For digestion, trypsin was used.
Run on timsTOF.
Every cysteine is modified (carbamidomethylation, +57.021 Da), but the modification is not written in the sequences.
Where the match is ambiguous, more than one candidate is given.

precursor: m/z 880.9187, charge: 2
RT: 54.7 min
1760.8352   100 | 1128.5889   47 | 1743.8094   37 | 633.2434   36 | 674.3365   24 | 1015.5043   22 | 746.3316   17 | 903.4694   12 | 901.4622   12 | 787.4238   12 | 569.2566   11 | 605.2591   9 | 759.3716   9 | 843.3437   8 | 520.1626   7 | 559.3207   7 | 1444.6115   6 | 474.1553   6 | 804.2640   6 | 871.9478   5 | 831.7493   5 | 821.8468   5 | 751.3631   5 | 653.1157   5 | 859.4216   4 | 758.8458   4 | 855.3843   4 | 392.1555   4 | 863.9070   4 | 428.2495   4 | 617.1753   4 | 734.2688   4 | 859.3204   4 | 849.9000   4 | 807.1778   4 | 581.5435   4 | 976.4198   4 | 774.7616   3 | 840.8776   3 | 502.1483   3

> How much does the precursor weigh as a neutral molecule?
Evaluating 2 × (m/z − 1.00728) gives 1759.823 Da.

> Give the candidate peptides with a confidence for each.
{"GGEM[+15.9949]EILNNIDNQGIK": "99%"}

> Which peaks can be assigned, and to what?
{"y4-NH3": 428.2495, "b5-H2O": 502.1483, "b5": 520.1626, "y5": 559.3207, "b6": 633.2434, "y6": 674.3365, "b7": 746.3316, "y13 2+": 759.3716, "y7": 787.4238, "b8-NH3": 843.3437, "y8": 901.4622, "y9": 1015.5043, "y10": 1128.5889, "b13": 1444.6115, "parent": 1760.8352}

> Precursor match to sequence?
The calculated m/z comes out at 880.9278, for an error of -10.3 ppm.

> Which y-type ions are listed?
y5, y6, y7, y8, y9, y10 and y13.